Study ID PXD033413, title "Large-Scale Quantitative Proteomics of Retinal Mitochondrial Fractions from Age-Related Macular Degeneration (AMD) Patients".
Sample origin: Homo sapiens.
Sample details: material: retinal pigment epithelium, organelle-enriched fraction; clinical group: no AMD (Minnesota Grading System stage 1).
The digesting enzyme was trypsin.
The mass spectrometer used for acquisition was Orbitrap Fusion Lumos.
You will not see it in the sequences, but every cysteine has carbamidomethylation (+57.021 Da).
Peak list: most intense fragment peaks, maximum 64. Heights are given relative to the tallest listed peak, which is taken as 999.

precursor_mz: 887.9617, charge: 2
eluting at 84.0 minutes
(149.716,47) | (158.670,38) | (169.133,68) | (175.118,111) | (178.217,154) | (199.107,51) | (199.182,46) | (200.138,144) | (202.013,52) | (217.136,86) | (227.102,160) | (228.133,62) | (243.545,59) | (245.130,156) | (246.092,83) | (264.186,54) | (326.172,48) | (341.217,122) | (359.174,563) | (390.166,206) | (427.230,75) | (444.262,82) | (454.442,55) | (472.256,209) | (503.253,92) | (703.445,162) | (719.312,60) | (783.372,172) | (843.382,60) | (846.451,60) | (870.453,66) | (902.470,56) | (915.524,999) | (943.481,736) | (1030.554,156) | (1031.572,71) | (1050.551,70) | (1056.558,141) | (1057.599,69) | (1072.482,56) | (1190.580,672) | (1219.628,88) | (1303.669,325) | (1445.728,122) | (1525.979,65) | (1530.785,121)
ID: IMNLICDPDLTKVSR
Conf.: confident, 99%
Alternatives: none found
Mods: only the fixed ones | Chemical formula: C75H131N21O24S2 | Precursor error: -1.6 ppm | Explained intensity: 59% | Bond coverage: 8 of 14 | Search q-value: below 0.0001 | Measured neutral mass: 1773.909 Da
Assigned peaks:
175.118: y1
200.138: internal NL-28
217.136: a2
228.133: internal NL
245.130: b2
246.092: internal MN
326.172: internal PDL
341.217: internal NLI
359.174: b3
444.262: a4
472.256: b4
703.445: y6
843.382: b7-17
915.524: y8
1030.554: y9
1072.482: b9
1190.580: y10
1303.669: y11
1530.785: y13